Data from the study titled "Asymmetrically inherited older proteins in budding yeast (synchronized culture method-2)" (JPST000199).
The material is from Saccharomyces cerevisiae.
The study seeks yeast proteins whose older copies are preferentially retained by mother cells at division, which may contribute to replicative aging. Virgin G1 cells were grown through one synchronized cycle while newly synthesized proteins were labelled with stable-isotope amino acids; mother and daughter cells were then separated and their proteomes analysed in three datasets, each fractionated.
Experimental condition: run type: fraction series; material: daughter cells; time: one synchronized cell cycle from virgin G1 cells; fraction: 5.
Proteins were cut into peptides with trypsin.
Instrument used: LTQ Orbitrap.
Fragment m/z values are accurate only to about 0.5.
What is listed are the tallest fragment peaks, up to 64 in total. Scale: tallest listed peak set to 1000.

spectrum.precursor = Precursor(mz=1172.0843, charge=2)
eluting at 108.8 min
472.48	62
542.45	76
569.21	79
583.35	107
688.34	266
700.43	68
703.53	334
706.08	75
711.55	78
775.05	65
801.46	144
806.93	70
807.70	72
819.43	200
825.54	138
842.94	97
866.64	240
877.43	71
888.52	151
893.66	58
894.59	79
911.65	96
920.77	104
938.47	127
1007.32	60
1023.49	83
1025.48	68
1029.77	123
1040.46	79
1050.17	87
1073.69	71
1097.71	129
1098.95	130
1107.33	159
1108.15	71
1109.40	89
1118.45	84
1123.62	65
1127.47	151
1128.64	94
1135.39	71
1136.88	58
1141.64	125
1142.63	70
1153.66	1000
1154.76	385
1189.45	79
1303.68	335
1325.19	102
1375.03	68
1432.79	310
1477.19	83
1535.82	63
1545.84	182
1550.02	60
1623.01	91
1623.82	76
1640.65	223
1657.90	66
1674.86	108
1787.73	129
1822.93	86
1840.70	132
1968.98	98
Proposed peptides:
#1 TNLNILELENC(+57.02)YYSLQSLR | 99%
Modifications: carbamidomethylation on C11 | Molecular formula: C102H163N27O34S | Theoretical neutral mass: 2342.1576 Da | Mass error: -1.5 ppm | Matched intensity: 32% | Backbone bonds with an ion: 9 of 18 | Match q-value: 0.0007 | From protein: Protein transport protein DSL1 (DSL1, P53847) | Location: 70-88 | Protein's organism: Saccharomyces cerevisiae | Measured neutral mass: 2342.154 Da
What each peak is: [(1303.68, "y10"), (703.53, "y6"), (1432.79, "y11"), (866.64, "y7"), (1640.65, "b13"), (1545.84, "y12"), (1787.73, "y14"), (1029.77, "y8"), (1674.86, "y13"), (1968.98, "b16"), (911.65, "b8"), (1623.01, "b13-18"), (1822.93, "b15-18"), (1023.49, "b9-17"), (1040.46, "b9"), (1657.90, "y13-17"), (893.66, "b8-18"), (1136.88, "b10-18")]